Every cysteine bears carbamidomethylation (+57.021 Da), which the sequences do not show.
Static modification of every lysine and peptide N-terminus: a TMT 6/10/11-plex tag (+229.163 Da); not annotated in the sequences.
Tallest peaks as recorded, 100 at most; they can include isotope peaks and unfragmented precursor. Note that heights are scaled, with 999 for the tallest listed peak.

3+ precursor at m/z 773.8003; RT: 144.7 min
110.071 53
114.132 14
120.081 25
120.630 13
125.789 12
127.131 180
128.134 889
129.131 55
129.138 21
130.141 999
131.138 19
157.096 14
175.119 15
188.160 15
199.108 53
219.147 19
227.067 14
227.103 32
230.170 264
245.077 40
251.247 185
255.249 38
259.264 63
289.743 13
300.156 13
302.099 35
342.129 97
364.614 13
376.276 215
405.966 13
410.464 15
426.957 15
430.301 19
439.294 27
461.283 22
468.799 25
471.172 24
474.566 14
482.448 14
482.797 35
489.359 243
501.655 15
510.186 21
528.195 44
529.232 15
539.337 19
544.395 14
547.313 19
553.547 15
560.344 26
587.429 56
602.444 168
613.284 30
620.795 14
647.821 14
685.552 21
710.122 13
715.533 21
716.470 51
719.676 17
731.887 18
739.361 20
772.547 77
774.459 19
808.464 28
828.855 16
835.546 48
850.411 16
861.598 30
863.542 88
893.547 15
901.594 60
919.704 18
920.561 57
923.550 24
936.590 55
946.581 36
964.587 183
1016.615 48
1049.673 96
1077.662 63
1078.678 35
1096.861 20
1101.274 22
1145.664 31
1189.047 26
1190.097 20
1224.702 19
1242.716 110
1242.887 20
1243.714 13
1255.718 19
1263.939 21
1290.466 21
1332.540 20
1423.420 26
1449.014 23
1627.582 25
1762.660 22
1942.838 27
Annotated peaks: y(1) +K (376.28), y(2) +L (489.36), y(3) +L (602.44), y(4) +L (715.53), y(6) +EG (901.59), y(7) +D (1016.62), y(8) +E (1145.66), y(9) +P (1242.72), b(1) +K (587.43), b(2) +E (716.47), b(3) +F (863.54), b(4) +T (964.59), b(4) 2+ (482.80), b(5) +L (1077.66), b(5) 2+ (539.34), y(9)-H2O (1224.70), b(4)-H2O (946.58), a(3) (835.55), a(4) (936.59), a(5) (1049.67), internal EGL (300.16), internal DEG (302.10), internal PED (342.13), internal PEDE (471.17), internal PEDEG (528.20), F immonium (120.08), whole tag (230.17), tag reporter (127.13), tag reporter (128.13), tag reporter (129.13), tag reporter (129.14), tag reporter (130.14), tag reporter (131.14), y(9) isotope (1243.71)
Proposed peptide: KEFTLPEDEGLLLK (99%)
Theoretical neutral mass: 2318.3706 Da; Precursor mass error: +3.7 ppm; Share of listed intensity explained: 72%; Observed mass: 2318.379 Da; Residues the ladder does not order: E9-G10

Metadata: Sampled organism(s): Mytilus galloprovincialis. Digested with trypsin. Acquisition instrument: LTQ Orbitrap Elite.